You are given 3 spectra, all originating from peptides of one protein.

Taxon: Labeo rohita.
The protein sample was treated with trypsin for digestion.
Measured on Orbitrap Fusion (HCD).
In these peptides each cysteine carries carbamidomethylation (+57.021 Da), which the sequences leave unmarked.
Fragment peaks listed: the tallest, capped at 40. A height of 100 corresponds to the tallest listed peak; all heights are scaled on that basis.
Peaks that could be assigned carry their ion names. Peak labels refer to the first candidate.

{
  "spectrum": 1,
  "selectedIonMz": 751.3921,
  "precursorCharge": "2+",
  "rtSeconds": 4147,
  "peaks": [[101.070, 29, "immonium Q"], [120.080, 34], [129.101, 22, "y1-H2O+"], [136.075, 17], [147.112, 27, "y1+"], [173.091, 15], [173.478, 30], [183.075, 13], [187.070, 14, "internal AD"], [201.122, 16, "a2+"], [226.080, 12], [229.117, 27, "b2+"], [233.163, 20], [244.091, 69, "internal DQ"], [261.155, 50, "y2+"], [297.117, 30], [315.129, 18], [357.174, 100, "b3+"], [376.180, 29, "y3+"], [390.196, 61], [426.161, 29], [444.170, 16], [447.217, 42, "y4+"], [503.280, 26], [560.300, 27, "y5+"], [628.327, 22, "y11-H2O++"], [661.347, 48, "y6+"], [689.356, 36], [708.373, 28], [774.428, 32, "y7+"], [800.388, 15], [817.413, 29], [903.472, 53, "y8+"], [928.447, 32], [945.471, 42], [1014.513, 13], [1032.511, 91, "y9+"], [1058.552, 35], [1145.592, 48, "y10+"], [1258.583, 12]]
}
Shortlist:
1. LDQLEELTLADNK | 99%
Probably mixed in: EANELQQWINEK/2 at m/z 751.37, with b3+ 315.129, y3+ 390.196, b4+ 444.170, y4+ 503.280, y5+ 689.356, y6+ 817.413, y7+ 945.471, y8+ 1058.552

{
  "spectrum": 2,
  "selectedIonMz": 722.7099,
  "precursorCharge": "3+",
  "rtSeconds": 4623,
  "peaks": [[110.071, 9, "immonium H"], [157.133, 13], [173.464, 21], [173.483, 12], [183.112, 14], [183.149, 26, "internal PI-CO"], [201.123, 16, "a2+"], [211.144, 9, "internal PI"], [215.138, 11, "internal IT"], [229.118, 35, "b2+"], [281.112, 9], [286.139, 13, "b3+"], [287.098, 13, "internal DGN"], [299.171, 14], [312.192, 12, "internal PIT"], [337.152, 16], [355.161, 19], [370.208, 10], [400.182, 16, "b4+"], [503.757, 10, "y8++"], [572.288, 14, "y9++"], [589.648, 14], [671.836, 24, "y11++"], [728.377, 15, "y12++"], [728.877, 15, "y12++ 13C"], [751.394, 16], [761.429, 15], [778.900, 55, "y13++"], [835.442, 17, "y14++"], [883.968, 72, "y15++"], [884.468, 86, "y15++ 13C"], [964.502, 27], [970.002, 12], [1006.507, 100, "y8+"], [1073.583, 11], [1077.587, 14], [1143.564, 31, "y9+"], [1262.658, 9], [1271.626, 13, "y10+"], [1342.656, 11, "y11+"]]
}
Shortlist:
1. LDGNPITLAQHPNSFICLR | 99%

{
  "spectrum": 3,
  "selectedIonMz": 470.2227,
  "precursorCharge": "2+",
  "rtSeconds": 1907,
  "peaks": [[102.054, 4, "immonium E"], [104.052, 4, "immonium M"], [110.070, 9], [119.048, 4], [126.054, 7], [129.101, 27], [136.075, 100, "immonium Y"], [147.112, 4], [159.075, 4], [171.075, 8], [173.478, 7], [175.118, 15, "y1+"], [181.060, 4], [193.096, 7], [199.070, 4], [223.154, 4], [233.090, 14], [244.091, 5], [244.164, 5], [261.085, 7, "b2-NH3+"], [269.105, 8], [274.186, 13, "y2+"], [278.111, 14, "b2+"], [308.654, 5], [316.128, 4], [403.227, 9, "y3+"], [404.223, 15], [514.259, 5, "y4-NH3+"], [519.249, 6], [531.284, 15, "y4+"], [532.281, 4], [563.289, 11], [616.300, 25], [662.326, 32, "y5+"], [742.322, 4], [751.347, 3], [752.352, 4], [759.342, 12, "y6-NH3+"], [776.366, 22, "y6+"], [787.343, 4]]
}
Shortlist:
1. YNMQEVR | 99%

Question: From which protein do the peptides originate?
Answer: Mimecan (ROHU_022966, A0A498MSQ5).

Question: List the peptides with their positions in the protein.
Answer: LDQLEELTLADNK (163-175), YNMQEVR (261-267), LDGNPITLAQHPNSFICLR (268-286).

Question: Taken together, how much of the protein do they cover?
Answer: 39 of the 294 residues, or 13%.